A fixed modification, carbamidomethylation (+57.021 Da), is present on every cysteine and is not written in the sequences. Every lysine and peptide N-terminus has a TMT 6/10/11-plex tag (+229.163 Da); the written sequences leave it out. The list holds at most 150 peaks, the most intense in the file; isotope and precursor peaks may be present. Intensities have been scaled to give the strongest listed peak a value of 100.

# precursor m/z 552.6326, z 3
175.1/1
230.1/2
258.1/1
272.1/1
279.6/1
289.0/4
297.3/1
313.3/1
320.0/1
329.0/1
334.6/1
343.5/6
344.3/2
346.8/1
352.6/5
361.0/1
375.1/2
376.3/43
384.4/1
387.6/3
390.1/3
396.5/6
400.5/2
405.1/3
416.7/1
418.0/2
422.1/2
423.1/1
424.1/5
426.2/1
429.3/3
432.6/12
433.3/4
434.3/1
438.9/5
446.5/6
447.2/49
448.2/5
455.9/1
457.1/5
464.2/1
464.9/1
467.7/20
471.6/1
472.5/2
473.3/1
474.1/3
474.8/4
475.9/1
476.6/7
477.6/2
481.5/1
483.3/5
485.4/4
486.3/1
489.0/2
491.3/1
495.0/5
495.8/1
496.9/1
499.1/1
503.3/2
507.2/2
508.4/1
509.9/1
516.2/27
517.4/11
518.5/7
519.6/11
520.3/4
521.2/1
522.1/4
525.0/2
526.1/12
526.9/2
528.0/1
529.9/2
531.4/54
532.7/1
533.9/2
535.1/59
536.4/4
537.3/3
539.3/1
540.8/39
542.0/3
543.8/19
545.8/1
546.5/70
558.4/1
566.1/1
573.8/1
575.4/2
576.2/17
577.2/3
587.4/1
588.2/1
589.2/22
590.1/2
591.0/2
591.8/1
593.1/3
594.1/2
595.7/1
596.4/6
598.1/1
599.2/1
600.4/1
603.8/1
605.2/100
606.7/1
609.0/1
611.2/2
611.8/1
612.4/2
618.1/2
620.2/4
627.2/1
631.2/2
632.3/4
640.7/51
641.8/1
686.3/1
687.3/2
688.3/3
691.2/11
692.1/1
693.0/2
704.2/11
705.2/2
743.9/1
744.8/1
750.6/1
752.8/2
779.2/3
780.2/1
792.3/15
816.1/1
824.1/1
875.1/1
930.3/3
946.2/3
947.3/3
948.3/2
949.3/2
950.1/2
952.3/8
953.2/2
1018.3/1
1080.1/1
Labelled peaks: 376.3 = y(1) +K, 447.2 = y(2) +A, 576.2 = y(3) +E, 704.2 = y(4) +Q, 432.6 = y(5)^2 +C, 483.3 = y(6)^2 +T, 457.1 = b(3) +AGV, 620.2 = b(4) +Y, 691.2 = b(5) +A, 792.3 = b(6) +T, 952.3 = b(7) +C, 476.6 = b(7)^2, 540.8 = b(8)^2 +Q, 605.2 = b(9)^2 +E, 640.7 = b(10)^2 +A, 387.6 = b(6)-18^2, 467.7 = b(7)-18^2, 546.5 = prec-18^3, 448.2 = y(2) isotope, 577.2 = y(3) isotope, 692.1 = b(5) isotope, 705.2 = y(4) isotope, 953.2 = b(7) isotope
Leading candidate: AGVYATCQEAK
Assignment confidence: firm
Modified residues: only the fixed ones | Calculated mass: 1654.8754 Da | Precursor mass error: +0.3 ppm | Explained intensity: 52% | Backbone bonds with an ion: 8 of 10 | From protein: E3 ubiquitin-protein ligase UBR1 (Ubr1, O70481) | Organism: Mus musculus | Observed mass: 1654.876 Da

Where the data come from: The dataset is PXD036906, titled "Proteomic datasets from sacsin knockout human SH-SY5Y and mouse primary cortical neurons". Taxonomy: Mus musculus. Digestion of the proteins employed trypsin. Ions fragmented via CID. Fragment tolerance: 0.5 m/z.